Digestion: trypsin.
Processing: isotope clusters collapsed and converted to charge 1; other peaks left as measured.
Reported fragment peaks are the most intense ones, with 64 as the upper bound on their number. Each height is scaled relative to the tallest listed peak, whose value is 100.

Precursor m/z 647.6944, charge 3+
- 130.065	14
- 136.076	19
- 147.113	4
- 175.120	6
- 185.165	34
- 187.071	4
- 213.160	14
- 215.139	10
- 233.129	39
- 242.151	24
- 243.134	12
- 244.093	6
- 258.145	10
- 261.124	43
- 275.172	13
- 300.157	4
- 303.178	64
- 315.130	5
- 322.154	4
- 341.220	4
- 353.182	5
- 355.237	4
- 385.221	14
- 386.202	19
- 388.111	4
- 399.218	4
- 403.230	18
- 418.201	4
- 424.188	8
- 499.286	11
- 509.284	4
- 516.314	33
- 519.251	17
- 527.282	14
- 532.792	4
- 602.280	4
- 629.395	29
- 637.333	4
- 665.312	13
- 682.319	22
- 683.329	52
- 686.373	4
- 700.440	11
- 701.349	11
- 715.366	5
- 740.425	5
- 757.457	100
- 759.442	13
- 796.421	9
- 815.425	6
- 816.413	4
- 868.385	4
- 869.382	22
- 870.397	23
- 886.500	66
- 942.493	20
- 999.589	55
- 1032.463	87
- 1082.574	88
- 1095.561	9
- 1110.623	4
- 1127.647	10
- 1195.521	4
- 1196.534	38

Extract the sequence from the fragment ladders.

A neutral mass of 1940.061 Da follows from the precursor at m/z 647.6944 with charge 3+.

Take water plus a proton (19.018) as the start and read the y series from the C-terminus:
y1 147.113: +128.095 = K
y2 275.172: +128.059 = Q
y3 403.230: +128.058 = Q
y4 516.314: +113.084 = L/I
y5 629.395: +113.081 = L/I
y6 700.440: +71.045 = A
y7 757.457: +57.017 = G
y8 886.500: +129.043 = E
y9 999.589: +113.089 = L/I
y10 1127.647: +128.058 = Q
Interval from the last y ion to the full peptide (MH+): 813.42 = a gap (residues unknown)

The b series goes from the N-terminus, and its starting value is a proton (1.007):
b2 213.160: +212.153 = a gap that fits L/I + V (order open)
b3 341.220: +128.060 = Q
b? 527.282: +186.062 = a gap that fits W, or A + D, or E + G (order open)
b? 701.349: +174.067 = a mass that would fit S + S
b? 942.493: +241.144 = a gap that fits L/I + Q (order open)

From b 701.349, y 1127.647 and the neutral mass: 113.08 = L/I

Combined: (212.153 Da)Q(186.062 Da)(174.067 Da)LQLEGALLQQK. These steps give only the mass of each gap. Each L may be isoleucine.

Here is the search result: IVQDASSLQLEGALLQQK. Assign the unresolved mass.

IV weighs 212.152, for the gap of 212.153.
DA weighs 186.064, for the gap of 186.062.
SS weighs 174.064, for the gap of 174.067.
Total: 1940.058 Da calculated, 1940.061 Da from the precursor.

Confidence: 99%
Peak labels:
147.113 → y1
185.165 → a2
187.071 → internal DA
213.160 → b2
215.139 → internal LE-CO
242.151 → internal LQ
243.134 → internal LE
244.093 → internal QD
258.145 → y2-NH3
275.172 → y2
300.157 → internal LEG
315.130 → internal QDA
341.220 → b3
355.237 → internal LQL
385.221 → y3-H2O
386.202 → y3-NH3
403.230 → y3
499.286 → y4-NH3
516.314 → y4
527.282 → b5
629.395 → y5
683.329 → b7-H2O
700.440 → y6
701.349 → b7
740.425 → y7-NH3
757.457 → y7
796.421 → b8-H2O
886.500 → y8
942.493 → b9
999.589 → y9
1110.623 → y10-NH3
1127.647 → y10